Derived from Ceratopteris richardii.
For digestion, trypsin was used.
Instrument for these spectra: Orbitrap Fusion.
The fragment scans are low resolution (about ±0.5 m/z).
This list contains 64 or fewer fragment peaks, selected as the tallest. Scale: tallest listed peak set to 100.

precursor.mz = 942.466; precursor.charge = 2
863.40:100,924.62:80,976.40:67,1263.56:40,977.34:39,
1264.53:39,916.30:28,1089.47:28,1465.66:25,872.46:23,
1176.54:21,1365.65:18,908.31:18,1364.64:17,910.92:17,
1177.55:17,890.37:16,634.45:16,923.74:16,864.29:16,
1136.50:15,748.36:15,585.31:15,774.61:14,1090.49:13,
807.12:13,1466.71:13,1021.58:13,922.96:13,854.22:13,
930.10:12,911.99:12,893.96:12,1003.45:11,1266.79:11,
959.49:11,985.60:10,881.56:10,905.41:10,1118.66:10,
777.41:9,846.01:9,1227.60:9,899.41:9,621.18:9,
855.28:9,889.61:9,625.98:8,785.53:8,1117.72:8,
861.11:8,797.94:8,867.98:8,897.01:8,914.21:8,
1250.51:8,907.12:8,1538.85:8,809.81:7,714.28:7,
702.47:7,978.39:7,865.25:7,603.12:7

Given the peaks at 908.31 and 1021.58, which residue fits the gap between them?
They sit 113.27 apart, and that matches leucine or isoleucine (L/I) (residue mass 113.08).

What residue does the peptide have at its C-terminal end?
K, that is, lysine.

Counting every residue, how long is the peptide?
A total of 18 residues.

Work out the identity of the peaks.
603.12: b(6)-18
621.18: b(6)
748.36: y(7)
797.94: y(15)-18^2+
807.12: y(15)^2+
863.40: y(8)
864.29: y(8) M+1
890.37: b(9)-18
908.31: b(9)
976.40: y(9)
977.34: y(9) M+1
1003.45: b(10)-18
1021.58: b(10)
1089.47: y(10)
1090.49: y(10) M+1
1136.50: b(11)
1176.54: y(11)
1177.55: y(11) M+1
1250.51: b(12)
1263.56: y(12)
1264.53: y(12) M+1
1364.64: y(13)
1365.65: y(13) M+1
1465.66: y(14)
1466.71: y(14) M+1

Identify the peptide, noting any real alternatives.
  SALM(+15.99)TTSSILDNTGESIK [99%]